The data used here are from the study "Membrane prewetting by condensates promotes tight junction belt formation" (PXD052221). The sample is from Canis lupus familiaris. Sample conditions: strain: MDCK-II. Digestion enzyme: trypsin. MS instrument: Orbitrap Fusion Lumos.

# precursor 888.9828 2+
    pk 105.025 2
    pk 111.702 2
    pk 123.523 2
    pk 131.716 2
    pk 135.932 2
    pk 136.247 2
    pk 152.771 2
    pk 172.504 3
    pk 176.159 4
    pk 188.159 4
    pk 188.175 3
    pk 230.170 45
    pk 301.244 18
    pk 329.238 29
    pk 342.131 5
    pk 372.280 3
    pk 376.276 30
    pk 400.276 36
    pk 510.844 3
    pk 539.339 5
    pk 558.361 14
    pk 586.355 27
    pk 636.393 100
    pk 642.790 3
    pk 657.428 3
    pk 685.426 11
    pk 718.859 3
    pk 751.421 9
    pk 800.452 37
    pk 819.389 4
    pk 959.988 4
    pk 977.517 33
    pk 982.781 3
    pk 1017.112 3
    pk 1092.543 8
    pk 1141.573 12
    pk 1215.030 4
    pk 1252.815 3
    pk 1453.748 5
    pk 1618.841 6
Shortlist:
1) [+229.1629]-VAWVDPEDPYK[+229.1629] (very high)
Mods: a TMT 6/10/11-plex tag on the N-terminus and a TMT 6/10/11-plex tag on K11
Theoretical neutral mass: 1775.9500 Da
Mass error: +0.6 ppm
Backbone bonds with an ion: 9 of 10
Protein: Acetyl-CoA carboxylase 1 (ACACA, A0A8C0RX08)
Residues: 1773-1783
Protein's organism: Canis lupus
Neutral mass: 1775.951 Da
Termini: one end was not made by the enzyme
Residues the ladder does not order: P6-E7
Assigned peaks: cleaved tag (230.170), a1 (301.244), b1 (329.238), int DPE (342.131), a2 (372.280), y1 (376.276), b2 (400.276), y2 (539.339), a3 (558.361), b3 (586.355), y3 (636.393), a4 (657.428), b4 (685.426), y4 (751.421), b5 (800.452), y6 (977.517), y7 (1092.543), b8 (1141.573)